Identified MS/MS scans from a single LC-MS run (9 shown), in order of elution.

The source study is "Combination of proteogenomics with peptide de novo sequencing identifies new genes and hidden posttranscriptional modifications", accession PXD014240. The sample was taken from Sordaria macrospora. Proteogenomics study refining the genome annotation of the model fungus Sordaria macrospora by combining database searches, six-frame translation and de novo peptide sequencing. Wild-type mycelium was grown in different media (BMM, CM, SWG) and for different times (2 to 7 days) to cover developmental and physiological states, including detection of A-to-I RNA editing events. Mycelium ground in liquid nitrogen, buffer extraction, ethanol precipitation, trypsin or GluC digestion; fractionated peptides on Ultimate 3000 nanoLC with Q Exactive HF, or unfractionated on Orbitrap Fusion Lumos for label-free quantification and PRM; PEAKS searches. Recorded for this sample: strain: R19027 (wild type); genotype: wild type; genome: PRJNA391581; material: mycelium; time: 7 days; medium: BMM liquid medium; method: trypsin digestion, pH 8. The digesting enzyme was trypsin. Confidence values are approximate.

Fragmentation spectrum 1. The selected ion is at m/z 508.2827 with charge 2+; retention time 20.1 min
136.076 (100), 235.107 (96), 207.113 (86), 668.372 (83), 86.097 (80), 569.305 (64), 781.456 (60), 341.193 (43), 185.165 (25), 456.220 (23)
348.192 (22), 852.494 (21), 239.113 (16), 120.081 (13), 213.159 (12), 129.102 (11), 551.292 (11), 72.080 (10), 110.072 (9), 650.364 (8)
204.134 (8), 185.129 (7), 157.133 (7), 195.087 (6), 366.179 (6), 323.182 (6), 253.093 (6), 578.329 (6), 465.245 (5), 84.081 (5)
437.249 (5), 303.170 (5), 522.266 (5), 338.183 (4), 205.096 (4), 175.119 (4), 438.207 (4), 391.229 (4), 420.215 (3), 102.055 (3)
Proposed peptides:
* YAIVIDHGK (99%)
Elemental formula: C47H74N12O13 | Calculated monoisotopic mass: 1014.5498 Da | From protein: Thioredoxin peroxidase (SMACR_02880, A0A8S8ZX63) | Residues: 133-141 | Organism: Sordaria macrospora
Fragment ions:
  204.134 y(2)
  341.193 y(3)
  456.220 y(4)
  569.305 y(5)
  668.372 y(6)
  781.456 y(7)
  391.229 y(7)^2
  852.494 y(8)
  235.107 b(2)
  348.192 b(3)
  129.102 y(1)-H2O
  323.182 y(3)-H2O
  438.207 y(4)-H2O
  551.292 y(5)-H2O
  650.364 y(6)-H2O
  207.113 a(2)
  157.133 int(AI-CO)
  185.129 int(AI)
  185.165 int(IV-CO)
  195.087 int(HG)
  213.159 int(IV)
  253.093 int(DH)
  366.179 int(IDH)
  465.245 int(VIDH)
  72.080 imm. V
  84.081 imm. K-NH3
  86.097 imm. L/I
  110.072 imm. H
  136.076 imm. Y

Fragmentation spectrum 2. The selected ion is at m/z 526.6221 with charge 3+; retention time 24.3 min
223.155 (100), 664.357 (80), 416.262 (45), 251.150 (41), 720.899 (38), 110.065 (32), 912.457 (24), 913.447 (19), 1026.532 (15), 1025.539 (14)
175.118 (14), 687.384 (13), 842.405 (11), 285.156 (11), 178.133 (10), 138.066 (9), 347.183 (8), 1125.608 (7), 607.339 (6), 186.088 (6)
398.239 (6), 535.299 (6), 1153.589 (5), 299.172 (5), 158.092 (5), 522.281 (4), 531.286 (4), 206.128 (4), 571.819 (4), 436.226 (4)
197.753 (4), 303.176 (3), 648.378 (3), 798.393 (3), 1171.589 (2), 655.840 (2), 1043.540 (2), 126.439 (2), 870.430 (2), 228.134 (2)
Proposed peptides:
* HINAVLAGDRDIGAR (99%)
Elemental formula: C66H112N24O21 | Calculated monoisotopic mass: 1576.8434 Da | From protein: Fimbrin (SMACR_06170, A0A8S8ZRL9) | Residues: 148-162 | Organism: Sordaria macrospora
Fragment ions:
  175.118 y(1)
  303.176 y(3)
  416.262 y(4)
  531.286 y(5)
  687.384 y(6)
  1043.540 y(10)
  522.281 y(10)^2
  571.819 y(11)^2
  607.339 y(12)^2
  664.357 y(13)^2
  720.899 y(14)^2
  251.150 b(2)
  436.226 b(4)
  535.299 b(5)
  648.378 b(6)
  158.092 y(1)-NH3
  842.405 y(8)-NH3
  912.457 y(9)-H2O
  913.447 y(9)-NH3
  1025.539 y(10)-H2O
  1026.532 y(10)-NH3
  1125.608 y(11)-NH3
  655.840 y(13)-NH3^2
  347.183 b(3)-H2O
  223.155 a(2)
  186.088 int(NA)
  228.134 int(IN)
  285.156 int(NAV)
  299.172 int(INA)
  398.239 int(INAV)

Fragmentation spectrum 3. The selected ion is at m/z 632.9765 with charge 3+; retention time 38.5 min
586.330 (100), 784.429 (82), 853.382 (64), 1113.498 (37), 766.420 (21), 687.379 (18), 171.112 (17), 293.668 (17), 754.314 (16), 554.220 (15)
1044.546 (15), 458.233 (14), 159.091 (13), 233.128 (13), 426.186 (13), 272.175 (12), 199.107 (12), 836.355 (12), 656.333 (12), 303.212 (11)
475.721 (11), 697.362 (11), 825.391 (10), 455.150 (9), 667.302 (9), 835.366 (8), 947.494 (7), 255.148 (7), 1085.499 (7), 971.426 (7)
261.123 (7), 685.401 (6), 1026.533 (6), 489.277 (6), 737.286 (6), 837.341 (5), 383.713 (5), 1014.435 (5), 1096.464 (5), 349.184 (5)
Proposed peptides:
* WLSDHDVPYPTPADRK (90%)
Elemental formula: C86H125N23O26 | Calculated monoisotopic mass: 1895.9166 Da | From protein: MSC1 protein (SMACR_07332, A0A8S8ZCX6) | Residues: 39-54 | Organism: Sordaria macrospora
Fragment ions:
  303.212 y(2)
  489.277 y(4)
  586.330 y(5)
  293.668 y(5)^2
  687.379 y(6)
  784.429 y(7)
  947.494 y(8)
  1044.546 y(9)
  754.314 b(6)
  853.382 b(7)
  475.721 b(8)^2
  1113.498 b(9)
  766.420 y(7)-H2O
  383.713 y(7)-H2O^2
  1026.533 y(9)-H2O
  835.366 b(7)-H2O
  272.175 a(2)
  825.391 a(7)
  1085.499 a(9)
  171.112 int(PT-CO)
  199.107 int(PT)
  233.128 int(PY-CO)
  261.123 int(PY)
  455.150 int(SDHD)
  159.091 imm. W

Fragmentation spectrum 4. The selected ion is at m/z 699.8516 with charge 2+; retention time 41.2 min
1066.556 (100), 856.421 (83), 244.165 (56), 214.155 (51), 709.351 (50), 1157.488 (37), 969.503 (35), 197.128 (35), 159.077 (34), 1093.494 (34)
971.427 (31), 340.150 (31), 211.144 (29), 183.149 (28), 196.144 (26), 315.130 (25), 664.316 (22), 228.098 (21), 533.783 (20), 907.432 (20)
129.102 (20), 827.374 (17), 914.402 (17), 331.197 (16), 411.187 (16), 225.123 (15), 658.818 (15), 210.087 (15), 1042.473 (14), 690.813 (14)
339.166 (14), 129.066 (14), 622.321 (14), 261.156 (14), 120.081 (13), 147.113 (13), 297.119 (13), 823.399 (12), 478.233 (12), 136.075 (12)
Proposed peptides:
* ASSSPLFSSYQPK (99%)
Elemental formula: C63H95N15O21 | Calculated monoisotopic mass: 1397.6827 Da | From protein: polynucleotide adenylyltransferase (SMACR_01794, A0A8S9A3G2) | Residues: 101-113 | Organism: Sordaria macrospora
Fragment ions:
  147.113 y(1)
  244.165 y(2)
  622.321 y(5)
  709.351 y(6)
  856.421 y(7)
  969.503 y(8)
  1066.556 y(9)
  533.783 y(9)^2
  159.077 b(2)
  129.102 y(1)-H2O
  228.098 b(3)-H2O
  315.130 b(4)-H2O
  183.149 int(PL-CO)
  211.144 int(PL)
  120.081 imm. F
  136.075 imm. Y
Apparently also in the isolation window: QIDAGSYWM[+15.9949]SPK (2+, m/z 699.82): y(3) 331.197, y(4) 478.233, y(5) 664.316, y(6) 827.374, y(7) 914.402, y(8) 971.427, y(9) 1042.473, y(10) 1157.488

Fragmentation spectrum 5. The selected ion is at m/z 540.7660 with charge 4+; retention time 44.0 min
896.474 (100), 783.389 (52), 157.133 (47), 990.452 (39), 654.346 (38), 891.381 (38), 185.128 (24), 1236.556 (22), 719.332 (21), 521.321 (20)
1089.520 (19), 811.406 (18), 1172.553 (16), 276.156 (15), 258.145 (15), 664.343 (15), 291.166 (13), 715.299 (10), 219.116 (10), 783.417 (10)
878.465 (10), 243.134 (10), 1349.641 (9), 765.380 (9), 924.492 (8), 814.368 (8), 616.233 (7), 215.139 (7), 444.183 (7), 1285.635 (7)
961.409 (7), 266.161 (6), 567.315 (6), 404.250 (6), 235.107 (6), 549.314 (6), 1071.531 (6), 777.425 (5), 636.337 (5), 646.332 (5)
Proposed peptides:
* HKSPVDFLM[+15.9949]VVGDGRDDEK (99%)
Elemental formula: C92H146N26O32S | Calculated monoisotopic mass: 2159.0317 Da | From protein: Uncharacterized protein (SMACR_01474, A0A8S8ZUC3) | Residues: 840-858 | Organism: Sordaria macrospora
Fragment ions:
  276.156 y(2)
  719.332 y(6)
  891.381 y(8)
  990.452 y(9)
  1089.520 y(10)
  1236.556 y(11)
  1349.641 y(12)
  266.161 b(2)
  549.314 b(5)
  664.343 b(6)
  811.406 b(7)
  924.492 b(8)
  1071.531 b(9)
  258.145 y(2)-H2O
  1172.553 y(11)-CH4SO
  1285.635 y(12)-CH4SO
  646.332 b(6)-H2O
  521.321 a(5)
  783.417 a(7)
  444.183 int(DGRD)
Apparently also in the isolation window: AIIESYLSGK (2+, m/z 540.80): b(2) 185.128, y(3) 291.166, y(4) 404.250, y(5) 567.315, y(6) 654.346, y(7) 783.389, y(8) 896.474

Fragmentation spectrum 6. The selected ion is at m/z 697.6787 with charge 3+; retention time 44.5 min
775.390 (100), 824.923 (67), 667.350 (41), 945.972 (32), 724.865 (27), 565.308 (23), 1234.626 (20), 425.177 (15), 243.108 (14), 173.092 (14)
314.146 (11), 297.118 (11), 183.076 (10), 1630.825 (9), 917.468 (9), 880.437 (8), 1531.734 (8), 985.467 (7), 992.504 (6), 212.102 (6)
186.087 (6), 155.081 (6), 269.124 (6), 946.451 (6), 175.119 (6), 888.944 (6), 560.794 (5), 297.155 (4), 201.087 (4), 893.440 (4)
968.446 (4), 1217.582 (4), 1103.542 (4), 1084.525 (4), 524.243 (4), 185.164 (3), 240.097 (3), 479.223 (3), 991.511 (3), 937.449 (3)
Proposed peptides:
* EAGGQVTDVNGNRLDFSVGR (99%)
Elemental formula: C86H139N29O32 | Calculated monoisotopic mass: 2090.0141 Da | From protein: 3'(2'),5'-bisphosphate nucleotidase (SMACR_00652, A0A8S8ZY43) | Residues: 383-402 | Organism: Sordaria macrospora
Fragment ions:
  175.119 y(1)
  565.308 y(5)
  560.794 y(10)^2
  1234.626 y(11)
  667.350 y(12)^2
  724.865 y(13)^2
  775.390 y(14)^2
  824.923 y(15)^2
  888.944 y(16)^2
  917.468 y(17)^2
  945.972 y(18)^2
  201.087 b(2)
  1630.825 y(15)-H2O
  880.437 y(16)-NH3^2
  183.076 b(2)-H2O
  240.097 b(3)-H2O
  297.118 b(4)-H2O
  425.177 b(5)-H2O
  524.243 b(6)-H2O
  173.092 a(2)
  186.087 int(GQ)
  243.108 int(GGQ)
  314.146 int(AGGQ)

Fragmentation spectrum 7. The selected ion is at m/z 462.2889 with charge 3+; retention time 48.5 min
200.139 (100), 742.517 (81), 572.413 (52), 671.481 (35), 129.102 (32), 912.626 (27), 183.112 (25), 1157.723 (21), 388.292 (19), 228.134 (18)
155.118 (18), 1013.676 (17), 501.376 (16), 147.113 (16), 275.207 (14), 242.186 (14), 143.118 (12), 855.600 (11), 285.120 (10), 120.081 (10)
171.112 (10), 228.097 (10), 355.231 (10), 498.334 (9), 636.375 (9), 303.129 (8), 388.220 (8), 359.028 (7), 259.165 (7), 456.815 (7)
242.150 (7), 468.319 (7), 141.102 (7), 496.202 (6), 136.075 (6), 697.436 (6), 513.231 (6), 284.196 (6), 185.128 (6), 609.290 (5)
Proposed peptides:
* NLGSTGIAVAILKK (99%)
Elemental formula: C62H113N17O18 | Calculated monoisotopic mass: 1383.8449 Da | From protein: phosphoserine transaminase (SMACR_04494, A0A8S9A163) | Residues: 250-263 | Organism: Sordaria macrospora
Fragment ions:
  147.113 y(1)
  275.207 y(2)
  388.292 y(3)
  501.376 y(4)
  572.413 y(5)
  671.481 y(6)
  742.517 y(7)
  855.600 y(8)
  912.626 y(9)
  456.815 y(9)^2
  1013.676 y(10)
  1157.723 y(12)
  228.134 b(2)
  129.102 y(1)-H2O
  498.334 y(10)-H2O^2
  513.231 b(6)-NH3
  200.139 a(2)
  143.118 int(LG-CO)
  171.112 int(LG)
  185.128 int(IA)
  242.150 int(GIA)
  242.186 int(LK)
  284.196 int(IAV)
  303.129 int(GSTG)
  355.231 int(IAVA)

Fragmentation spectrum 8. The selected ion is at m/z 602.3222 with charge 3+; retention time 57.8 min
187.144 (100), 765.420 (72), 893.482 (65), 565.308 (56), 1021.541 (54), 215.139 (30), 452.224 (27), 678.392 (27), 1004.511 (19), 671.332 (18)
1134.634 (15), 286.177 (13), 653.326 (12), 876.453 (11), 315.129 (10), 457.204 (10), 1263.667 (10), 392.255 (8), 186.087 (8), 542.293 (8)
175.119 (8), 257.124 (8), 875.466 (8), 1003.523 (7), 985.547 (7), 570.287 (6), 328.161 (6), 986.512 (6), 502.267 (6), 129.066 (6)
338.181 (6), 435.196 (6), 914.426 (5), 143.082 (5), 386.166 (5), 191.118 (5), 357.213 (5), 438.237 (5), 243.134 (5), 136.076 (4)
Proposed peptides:
* TIAAGQEIQQSLINYR (99%)
Elemental formula: C78H129N23O26 | Calculated monoisotopic mass: 1803.9479 Da | From protein: White collar 1 protein (SMACR_03527, A0A8S8ZZF4) | Residues: 448-463 | Organism: Sordaria macrospora
Fragment ions:
  175.119 y(1)
  338.181 y(2)
  452.224 y(3)
  565.308 y(4)
  678.392 y(5)
  765.420 y(6)
  893.482 y(7)
  1021.541 y(8)
  1134.634 y(9)
  1263.667 y(10)
  215.139 b(2)
  286.177 b(3)
  357.213 b(4)
  542.293 b(6)
  671.332 b(7)
  435.196 y(3)-NH3
  875.466 y(7)-H2O
  876.453 y(7)-NH3
  438.237 y(7)-H2O^2
  1003.523 y(8)-H2O
  1004.511 y(8)-NH3
  502.267 y(8)-H2O^2
  653.326 b(7)-H2O
  187.144 a(2)
  129.066 int(AG)
  143.082 int(AA)
  186.087 int(GQ)
  243.134 int(EI)
  257.124 int(QQ)
  315.129 int(GQE)
  328.161 int(AAGQ)
  386.166 int(AGQE)
  136.076 imm. Y

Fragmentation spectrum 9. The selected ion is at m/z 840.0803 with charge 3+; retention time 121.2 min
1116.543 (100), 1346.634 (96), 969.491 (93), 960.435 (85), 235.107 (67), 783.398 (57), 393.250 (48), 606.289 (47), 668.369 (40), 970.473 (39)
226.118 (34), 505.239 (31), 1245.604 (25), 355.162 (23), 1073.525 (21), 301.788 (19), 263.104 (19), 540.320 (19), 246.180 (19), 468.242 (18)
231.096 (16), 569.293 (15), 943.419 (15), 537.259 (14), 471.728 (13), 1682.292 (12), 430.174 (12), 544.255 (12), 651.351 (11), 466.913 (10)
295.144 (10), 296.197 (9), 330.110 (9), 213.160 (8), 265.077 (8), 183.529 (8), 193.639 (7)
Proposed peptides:
* DFNKTPQELVTEFWDQFFVK (99%)
Elemental formula: C120H168N26O34 | Calculated monoisotopic mass: 2517.2216 Da | From protein: Calpain catalytic domain-containing protein (SMACR_04079, A0A8S8ZMG9) | Residues: 13-32 | Organism: Sordaria macrospora
Fragment ions:
  246.180 y(2)
  393.250 y(3)
  540.320 y(4)
  668.369 y(5)
  783.398 y(6)
  969.491 y(7)
  1116.543 y(8)
  1245.604 y(9)
  1346.634 y(10)
  263.104 b(2)
  505.239 b(4)
  606.289 b(5)
  960.435 b(8)
  1073.525 b(9)
  537.259 b(9)^2
  651.351 y(5)-NH3
  943.419 b(8)-NH3
  471.728 b(8)-H2O^2
  235.107 a(2)
  213.160 int(LV)
  226.118 int(PQ)
  231.096 int(TE)
  295.144 int(FF)
  355.162 int(PQE)
  430.174 int(WDQ)
  468.242 int(PQEL)